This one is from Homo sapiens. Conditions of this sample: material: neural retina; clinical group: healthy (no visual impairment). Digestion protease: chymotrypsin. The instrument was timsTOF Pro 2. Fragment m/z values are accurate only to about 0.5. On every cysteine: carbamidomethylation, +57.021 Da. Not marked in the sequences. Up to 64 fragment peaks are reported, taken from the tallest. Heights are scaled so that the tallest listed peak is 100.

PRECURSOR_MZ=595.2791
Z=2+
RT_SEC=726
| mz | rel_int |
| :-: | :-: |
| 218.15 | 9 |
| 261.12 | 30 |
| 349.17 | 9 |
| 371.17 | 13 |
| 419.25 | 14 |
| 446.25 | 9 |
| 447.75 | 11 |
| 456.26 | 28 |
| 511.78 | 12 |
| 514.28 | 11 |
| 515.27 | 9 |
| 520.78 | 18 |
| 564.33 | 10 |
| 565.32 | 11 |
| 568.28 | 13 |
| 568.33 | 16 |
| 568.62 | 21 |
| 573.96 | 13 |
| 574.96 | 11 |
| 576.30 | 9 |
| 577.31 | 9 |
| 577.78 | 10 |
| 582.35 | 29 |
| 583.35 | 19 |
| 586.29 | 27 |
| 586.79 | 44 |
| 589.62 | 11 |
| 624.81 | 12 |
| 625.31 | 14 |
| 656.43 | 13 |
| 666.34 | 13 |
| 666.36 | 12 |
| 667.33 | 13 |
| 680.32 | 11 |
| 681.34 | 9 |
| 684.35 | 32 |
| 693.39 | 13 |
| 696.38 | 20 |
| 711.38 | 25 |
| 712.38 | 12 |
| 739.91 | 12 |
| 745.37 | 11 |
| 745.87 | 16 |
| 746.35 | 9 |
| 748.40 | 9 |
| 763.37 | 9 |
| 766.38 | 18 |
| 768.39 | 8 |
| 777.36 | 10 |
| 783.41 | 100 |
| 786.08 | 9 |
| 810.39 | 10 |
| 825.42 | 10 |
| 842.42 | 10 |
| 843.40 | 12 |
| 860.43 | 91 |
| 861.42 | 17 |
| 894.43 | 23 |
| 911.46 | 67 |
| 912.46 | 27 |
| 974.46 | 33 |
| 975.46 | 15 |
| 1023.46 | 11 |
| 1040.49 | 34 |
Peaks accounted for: {"y2-H2O": 261.12, "precursor-H2O(2+)": 586.29, "b6-H2O": 666.34, "b6": 684.35, "y6-H2O": 745.37, "y6": 763.37, "b7-NH3": 766.38, "b7": 783.41, "y7-H2O": 842.42, "y7-NH3": 843.40, "y7": 860.43, "y7+i": 861.42, "b8-NH3": 894.43, "b8": 911.46, "b8+i": 912.46, "y8": 974.46, "y8+i": 975.46, "b9-NH3": 1023.46, "b9": 1040.49}
Hits: {"NTNPKEVQEM": 0.99}
PTMs: none | Chemical formula: C48H80N14O19S | Bonds covered: 7 of 9 | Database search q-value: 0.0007 | Protein: Alpha-adducin (ADD1, P35611) | Location: 493-502 | Taxon: Homo sapiens | Specificity: one end was not made by the enzyme